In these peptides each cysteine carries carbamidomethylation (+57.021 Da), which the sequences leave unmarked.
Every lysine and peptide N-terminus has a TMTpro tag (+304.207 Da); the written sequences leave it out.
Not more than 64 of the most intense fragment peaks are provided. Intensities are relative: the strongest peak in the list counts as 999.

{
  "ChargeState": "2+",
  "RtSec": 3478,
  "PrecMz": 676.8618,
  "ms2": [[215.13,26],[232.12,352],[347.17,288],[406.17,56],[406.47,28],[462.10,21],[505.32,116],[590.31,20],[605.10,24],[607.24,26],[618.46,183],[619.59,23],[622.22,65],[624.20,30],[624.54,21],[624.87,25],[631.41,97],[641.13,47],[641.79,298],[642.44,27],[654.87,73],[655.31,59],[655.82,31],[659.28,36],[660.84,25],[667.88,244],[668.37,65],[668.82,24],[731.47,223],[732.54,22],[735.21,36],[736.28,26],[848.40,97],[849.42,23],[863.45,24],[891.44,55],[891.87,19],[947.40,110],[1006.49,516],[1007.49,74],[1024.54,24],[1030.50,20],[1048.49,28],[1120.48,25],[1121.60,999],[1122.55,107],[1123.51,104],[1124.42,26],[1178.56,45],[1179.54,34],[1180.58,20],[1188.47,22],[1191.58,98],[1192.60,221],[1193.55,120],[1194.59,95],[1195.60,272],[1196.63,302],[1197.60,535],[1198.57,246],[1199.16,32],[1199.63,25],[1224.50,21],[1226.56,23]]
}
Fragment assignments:
y2 +GR 232.12
y3 +D 347.17
y4 +D 462.10
y5 +C 622.22
y6 +I 735.21
y7 +L 848.40
y8 +V 947.40
b1 +T 406.17
b2 +V 505.32
b3 +L 618.46
b4 +I 731.47
b5 +C 891.44
b6 +D 1006.49
b7 +D 1121.60
b8 +G 1178.56
y2-NH3 215.13
y5-NH3 605.10
precursor-H2O^2 667.88
b3 isotope 619.59
b4 isotope 732.54
y7 isotope 849.42
b6 isotope 1007.49
b7 isotope 1122.55
b8 isotope 1179.54
Proposed sequence: TVLICDDGR
How sure: very high
Intensity explained: 53%
Bond coverage: 8 of 8
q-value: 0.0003
Observed mass: 1351.709 Da
Order not shown by the fragments: none

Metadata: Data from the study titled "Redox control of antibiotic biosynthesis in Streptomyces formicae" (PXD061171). Sample source (organism): Streptomyces formicae. Recorded for this sample: material: whole-cell biomass; medium: SFM agar; time: 5 days growth. The proteins had been digested by trypsin. MS/MS on Orbitrap Eclipse, fragmentation by CID. Fragment m/z values are accurate only to about 0.5.